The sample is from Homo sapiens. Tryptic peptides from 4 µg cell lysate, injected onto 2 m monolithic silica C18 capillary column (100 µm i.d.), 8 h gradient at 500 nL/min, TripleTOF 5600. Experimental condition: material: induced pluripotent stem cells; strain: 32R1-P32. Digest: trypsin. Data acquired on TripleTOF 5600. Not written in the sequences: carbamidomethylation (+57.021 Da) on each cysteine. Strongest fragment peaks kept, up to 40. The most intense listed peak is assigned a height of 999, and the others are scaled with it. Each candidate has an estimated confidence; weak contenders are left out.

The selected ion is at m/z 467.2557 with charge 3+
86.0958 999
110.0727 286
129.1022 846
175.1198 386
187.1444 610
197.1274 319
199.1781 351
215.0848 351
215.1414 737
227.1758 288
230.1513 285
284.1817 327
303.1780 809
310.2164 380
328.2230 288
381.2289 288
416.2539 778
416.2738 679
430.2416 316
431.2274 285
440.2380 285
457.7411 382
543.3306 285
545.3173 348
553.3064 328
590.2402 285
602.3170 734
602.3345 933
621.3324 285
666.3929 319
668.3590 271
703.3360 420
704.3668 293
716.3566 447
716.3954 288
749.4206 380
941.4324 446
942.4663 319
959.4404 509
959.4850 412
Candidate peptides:
* LLTIGDANGEIQR [0.99]
Modifications: none; Formula: C59H102N18O21; Precursor mass error: -1.0 ppm; Source protein: Histone-arginine methyltransferase CARM1 (CARM1, Q86X55); Observed mass: 1398.745 Da; Order taken from the database: G5-A7, G9-E10
Fragment ions: 86.10 immonium L/I | 175.12 y1 | 199.18 a2 | 227.18 b2 | 303.18 y2 | 310.22 b3-H2O | 328.22 b3 | 416.25 y3 | 602.32 y5 | 666.39 b7-H2O | 716.36 y6 | 941.43 y9-H2O | 959.44 y9